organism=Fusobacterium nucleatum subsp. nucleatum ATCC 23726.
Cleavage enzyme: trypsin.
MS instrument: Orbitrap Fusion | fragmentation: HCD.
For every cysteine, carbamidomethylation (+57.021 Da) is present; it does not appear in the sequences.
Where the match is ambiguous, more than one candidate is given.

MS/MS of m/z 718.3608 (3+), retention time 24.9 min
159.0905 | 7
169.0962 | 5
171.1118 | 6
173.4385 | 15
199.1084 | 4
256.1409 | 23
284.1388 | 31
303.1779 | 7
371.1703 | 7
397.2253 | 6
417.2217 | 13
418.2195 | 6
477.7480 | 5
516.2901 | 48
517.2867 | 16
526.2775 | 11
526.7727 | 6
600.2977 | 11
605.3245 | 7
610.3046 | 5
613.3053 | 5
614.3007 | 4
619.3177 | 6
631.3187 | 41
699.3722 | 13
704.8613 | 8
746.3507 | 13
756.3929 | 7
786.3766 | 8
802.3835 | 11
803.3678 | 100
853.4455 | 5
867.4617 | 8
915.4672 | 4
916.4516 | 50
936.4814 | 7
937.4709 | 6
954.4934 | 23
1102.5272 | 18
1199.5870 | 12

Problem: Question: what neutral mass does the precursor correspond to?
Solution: Mass (neutral) 2152.061 Da, computed as (m/z − 1.00728) × 3.

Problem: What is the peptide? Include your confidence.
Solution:
- TPKKEDPASPWLGDN(+0.98)VNAGR (firm)

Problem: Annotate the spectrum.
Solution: 159.09 -> Imm-W, 169.10 -> int. PA, 171.11 -> a2, 199.11 -> b2, 284.14 -> int. PW, 303.18 -> y3, 371.17 -> int. SPW, 397.23 -> int. PWL, 417.22 -> y4, 477.75 -> b9^2, 516.29 -> y5, 526.28 -> b10^2, 600.30 -> y11^2, 619.32 -> b11^2, 631.32 -> y6, 699.37 -> b6, 746.35 -> y7, 803.37 -> y8, 867.46 -> b8, 916.45 -> y9, 936.48 -> b9-H2O, 937.47 -> b9-NH3, 954.49 -> b9, 1102.53 -> y10, 1199.59 -> y11

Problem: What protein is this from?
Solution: Major outer membrane protein (HMPREF0397_1003, D5RCR8), residues 74 to 93.

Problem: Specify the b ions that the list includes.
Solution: b2, b6, b8, b9, b10 and b11.

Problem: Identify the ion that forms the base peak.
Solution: The peak at m/z 803.3678 is y8: the last 8 residues (GDNVNAGR), charge 1+.

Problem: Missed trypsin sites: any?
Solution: It contains 2, located after K3 and K4.